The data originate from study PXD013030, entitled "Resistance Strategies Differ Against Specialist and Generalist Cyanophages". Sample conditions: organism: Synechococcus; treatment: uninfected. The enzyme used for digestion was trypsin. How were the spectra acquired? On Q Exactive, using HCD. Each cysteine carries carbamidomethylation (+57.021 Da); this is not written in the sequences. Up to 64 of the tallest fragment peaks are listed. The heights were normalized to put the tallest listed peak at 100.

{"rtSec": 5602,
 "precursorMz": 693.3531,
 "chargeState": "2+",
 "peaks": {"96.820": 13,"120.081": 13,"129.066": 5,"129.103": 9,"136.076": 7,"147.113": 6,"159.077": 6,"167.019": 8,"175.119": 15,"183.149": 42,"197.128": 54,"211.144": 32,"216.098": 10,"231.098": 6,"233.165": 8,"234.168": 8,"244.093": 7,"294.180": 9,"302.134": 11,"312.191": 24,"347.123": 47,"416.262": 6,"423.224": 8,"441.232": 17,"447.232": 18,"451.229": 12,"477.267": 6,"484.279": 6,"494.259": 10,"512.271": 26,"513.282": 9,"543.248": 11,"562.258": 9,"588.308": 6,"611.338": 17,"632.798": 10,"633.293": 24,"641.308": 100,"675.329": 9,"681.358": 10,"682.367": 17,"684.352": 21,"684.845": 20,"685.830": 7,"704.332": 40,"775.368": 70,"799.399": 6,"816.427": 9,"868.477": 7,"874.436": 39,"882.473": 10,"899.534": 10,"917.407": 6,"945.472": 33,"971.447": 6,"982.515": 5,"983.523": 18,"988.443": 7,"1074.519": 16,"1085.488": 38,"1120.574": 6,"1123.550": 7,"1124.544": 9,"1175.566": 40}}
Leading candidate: PLTEAVAAADSQGR
Conf.: 0.99
Modified residues: none
Theoretical neutral mass: 1384.6947 Da
Precursor error: -2.2 ppm
Matched intensity: 51%
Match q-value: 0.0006
Specificity: one end was not made by the enzyme
Order taken from the database: P1-L2, S11-G13
Fragment assignments:
m/z 775.368: y8
m/z 183.149: a2
m/z 704.332: y7
m/z 1175.566: y12
m/z 874.436: y9
m/z 945.472: y10
m/z 211.144: b2
m/z 512.271: b5
m/z 312.191: b3
m/z 633.293: y6
m/z 684.352: prec-18(2+)
m/z 684.845: prec-17(2+)
m/z 447.232: y4
m/z 441.232: b4
m/z 611.338: b6
m/z 1074.519: y11
m/z 175.119: y1
m/z 302.134: int(TEA)
m/z 216.098: int(SQ)
m/z 494.259: b5-18
m/z 562.258: y5
m/z 294.180: b3-18
m/z 423.224: b4-18
m/z 231.098: int(TE)
m/z 484.279: a5